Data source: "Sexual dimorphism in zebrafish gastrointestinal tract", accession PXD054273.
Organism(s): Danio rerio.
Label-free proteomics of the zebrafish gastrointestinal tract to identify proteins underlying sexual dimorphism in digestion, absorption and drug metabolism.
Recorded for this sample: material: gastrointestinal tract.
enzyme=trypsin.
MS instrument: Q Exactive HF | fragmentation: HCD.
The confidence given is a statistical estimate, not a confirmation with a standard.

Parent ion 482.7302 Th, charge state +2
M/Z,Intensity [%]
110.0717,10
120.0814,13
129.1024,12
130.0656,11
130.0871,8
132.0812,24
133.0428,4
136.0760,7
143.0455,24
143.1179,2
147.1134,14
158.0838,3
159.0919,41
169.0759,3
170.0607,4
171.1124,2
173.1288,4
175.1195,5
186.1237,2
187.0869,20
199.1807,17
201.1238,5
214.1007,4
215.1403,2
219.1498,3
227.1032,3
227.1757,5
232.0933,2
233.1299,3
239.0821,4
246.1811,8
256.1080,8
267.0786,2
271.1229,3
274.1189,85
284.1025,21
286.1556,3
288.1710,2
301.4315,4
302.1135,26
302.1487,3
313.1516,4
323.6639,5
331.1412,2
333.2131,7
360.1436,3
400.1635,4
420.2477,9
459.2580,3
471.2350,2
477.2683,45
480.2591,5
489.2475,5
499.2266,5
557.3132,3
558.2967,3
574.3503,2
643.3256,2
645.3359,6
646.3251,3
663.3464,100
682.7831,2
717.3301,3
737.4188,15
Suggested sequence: DWWGSSVK, high
Error: +0.8 ppm
Share of listed intensity explained: 60%
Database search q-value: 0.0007
Order not shown by the fragments: D1-W2
Peaks accounted for: 129.1024 (y1-18) | 130.0871 (y1-17) | 147.1134 (y1) | 159.0919 (W immonium) | 232.0933 (GSS internal) | 246.1811 (y2) | 274.1189 (a2) | 284.1025 (b2-18) | 302.1135 (b2) | 323.6639 (y6-17^2) | 331.1412 (WGS internal) | 333.2131 (y3) | 420.2477 (y4) | 459.2580 (y5-18) | 477.2683 (y5) | 645.3359 (y6-18) | 646.3251 (y6-17) | 663.3464 (y6)